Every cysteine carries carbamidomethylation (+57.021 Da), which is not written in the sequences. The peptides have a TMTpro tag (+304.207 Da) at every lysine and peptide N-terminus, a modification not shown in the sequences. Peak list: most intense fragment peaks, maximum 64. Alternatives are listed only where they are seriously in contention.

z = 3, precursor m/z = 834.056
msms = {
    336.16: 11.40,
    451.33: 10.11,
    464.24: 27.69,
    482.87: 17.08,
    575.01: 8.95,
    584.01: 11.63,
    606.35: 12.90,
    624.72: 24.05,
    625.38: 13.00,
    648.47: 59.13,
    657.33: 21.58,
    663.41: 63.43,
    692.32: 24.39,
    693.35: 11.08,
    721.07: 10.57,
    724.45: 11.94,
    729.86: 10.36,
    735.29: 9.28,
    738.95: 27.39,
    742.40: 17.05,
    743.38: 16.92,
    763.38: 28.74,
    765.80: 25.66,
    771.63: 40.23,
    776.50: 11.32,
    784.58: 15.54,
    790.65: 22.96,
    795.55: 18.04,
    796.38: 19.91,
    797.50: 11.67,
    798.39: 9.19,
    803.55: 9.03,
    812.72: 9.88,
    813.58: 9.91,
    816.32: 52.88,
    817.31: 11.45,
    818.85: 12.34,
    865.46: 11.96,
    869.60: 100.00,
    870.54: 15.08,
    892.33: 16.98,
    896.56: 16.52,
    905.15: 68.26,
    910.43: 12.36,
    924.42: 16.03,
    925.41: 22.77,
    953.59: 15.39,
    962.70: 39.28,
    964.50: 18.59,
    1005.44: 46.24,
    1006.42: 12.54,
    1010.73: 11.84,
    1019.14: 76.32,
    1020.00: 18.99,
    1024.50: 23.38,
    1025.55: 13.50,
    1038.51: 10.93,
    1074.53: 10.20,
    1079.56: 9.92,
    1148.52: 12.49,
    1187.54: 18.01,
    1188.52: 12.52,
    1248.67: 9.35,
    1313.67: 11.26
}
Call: ETASGDVDSFYNFADIQM(ox)GI [0.90]
PTMs: oxidation on M18 | Elemental formula: C103[13C]7H163N23[15N]2O39S | Explained intensity: 48% | Backbone bonds with an ion: 12 of 19 | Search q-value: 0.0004 | Organism: Homo sapiens | Measured neutral mass: 2499.146 Da
Annotated peaks: y3 (336.16); y4 (464.24); b3 (606.35); b10-H2O^2 (648.47); b10^2 (657.33); y6 (692.32); b11-H2O^2 (729.86); b11^2 (738.95); y7 (763.38); b6 (865.46); b13^2 (869.60); b14^2 (905.15); y8 (910.43); b15-H2O^2 (953.59); b15^2 (962.70); b7 (964.50); b16^2 (1019.14); y9 (1024.50); y9+i (1025.55); b8 (1079.56); b9-H2O (1148.52); y10 (1187.54); y10+i (1188.52); b10 (1313.67)

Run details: Sample organism: Homo sapiens. Sample details: material: retina (macular punch inferior to fovea); mixed in multiplex: post-mortem interval 12 h and 18 h, 7 donors; fraction: high pH fraction 20% acetonitrile. For digestion, trypsin was used. The spectra come from Orbitrap Eclipse, and fragmentation was by CID. Fragment masses are of low resolution, good to about 0.5 m/z.